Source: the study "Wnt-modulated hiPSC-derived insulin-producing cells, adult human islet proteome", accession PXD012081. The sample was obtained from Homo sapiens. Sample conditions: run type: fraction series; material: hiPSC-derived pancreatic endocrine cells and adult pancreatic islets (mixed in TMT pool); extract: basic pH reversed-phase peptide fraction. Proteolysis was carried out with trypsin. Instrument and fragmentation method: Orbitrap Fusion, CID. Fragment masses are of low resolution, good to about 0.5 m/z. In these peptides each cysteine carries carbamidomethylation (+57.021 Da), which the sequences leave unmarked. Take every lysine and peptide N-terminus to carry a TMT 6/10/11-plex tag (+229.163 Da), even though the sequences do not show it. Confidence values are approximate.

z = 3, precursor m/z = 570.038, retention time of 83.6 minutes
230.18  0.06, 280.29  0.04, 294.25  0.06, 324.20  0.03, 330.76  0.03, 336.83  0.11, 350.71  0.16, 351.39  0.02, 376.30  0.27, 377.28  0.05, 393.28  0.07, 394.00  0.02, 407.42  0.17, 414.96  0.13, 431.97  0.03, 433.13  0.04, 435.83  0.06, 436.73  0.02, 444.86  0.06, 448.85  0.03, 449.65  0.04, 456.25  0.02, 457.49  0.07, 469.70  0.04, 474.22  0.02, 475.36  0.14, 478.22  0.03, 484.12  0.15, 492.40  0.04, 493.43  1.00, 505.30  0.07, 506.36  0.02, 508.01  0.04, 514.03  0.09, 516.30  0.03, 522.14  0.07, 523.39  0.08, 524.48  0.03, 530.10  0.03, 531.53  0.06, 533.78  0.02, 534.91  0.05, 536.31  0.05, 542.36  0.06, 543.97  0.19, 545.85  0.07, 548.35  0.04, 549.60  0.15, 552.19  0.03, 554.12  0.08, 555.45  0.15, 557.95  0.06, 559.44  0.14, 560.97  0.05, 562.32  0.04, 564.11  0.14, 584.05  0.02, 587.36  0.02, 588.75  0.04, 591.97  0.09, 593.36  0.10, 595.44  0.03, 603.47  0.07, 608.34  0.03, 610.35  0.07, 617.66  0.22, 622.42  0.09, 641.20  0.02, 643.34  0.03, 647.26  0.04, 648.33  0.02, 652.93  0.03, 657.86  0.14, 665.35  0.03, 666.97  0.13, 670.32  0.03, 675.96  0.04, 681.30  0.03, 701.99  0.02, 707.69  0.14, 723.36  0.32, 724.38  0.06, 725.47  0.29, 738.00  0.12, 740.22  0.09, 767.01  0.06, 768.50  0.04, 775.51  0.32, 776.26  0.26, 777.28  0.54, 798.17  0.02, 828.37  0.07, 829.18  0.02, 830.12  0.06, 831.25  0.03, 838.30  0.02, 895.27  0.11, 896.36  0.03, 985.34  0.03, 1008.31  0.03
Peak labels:
* 376.30 = y1
* 475.36 = y2
* 622.42 = y3
* 723.36 = y4
* 587.36 = b1
* 350.71 = b2^2
* 407.42 = b3^2
* 493.43 = b5^2
* 543.97 = b6^2
* 617.66 = b7^2
* 666.97 = b8^2
* 657.86 = b8-H2O^2
* 559.44 = a1
* 564.11 = precursor-H2O^3
* 377.28 = y1+i
* 724.38 = y4+i
Top candidate: KIIGDTFVK (99%)
Modified residues: only the fixed ones; Chemical formula: C72[13C]12H141N14[15N]3O19; Theoretical neutral mass: 1707.0903 Da; Backbone bonds with an ion: 7 of 8; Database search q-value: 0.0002; Species: Homo sapiens; Precursor neutral mass: 1707.092 Da